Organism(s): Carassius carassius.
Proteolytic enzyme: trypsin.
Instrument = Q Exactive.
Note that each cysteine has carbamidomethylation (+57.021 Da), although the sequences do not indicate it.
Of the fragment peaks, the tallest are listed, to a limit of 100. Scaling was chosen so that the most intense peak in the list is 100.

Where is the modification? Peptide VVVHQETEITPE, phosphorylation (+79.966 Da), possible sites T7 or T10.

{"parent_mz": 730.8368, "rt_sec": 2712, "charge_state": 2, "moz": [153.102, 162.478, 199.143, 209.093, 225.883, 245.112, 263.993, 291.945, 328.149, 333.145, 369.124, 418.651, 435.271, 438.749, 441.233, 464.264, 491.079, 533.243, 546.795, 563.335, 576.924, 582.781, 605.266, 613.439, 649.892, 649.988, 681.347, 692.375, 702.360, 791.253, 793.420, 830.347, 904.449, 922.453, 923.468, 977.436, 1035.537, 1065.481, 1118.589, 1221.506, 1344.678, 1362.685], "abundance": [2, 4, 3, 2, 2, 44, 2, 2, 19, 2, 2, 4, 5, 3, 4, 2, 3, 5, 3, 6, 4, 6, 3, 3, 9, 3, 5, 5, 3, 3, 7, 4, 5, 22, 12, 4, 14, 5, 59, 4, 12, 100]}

The residue carrying it is T10: VVVHQETEIT[+79.9663]PE. It is T10, and not T7, that fits b7 at 793.420, b8 at 922.453 and b9 at 1035.537.

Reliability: high
Annotated peaks: b2 199.143 | y2 245.112 | y3-H3PO4 328.149 | b4 435.271 | y4-H3PO4 441.233 | int. VVHQ 464.264 | y9-H3PO4 2+ 533.243 | b5 563.335 | y10-H3PO4 2+ 582.781 | b6 692.375 | b7 793.420 | b8-H2O 904.449 | b8 922.453 | b9 1035.537 | y9-H3PO4 1065.481 | b10-H3PO4 1118.589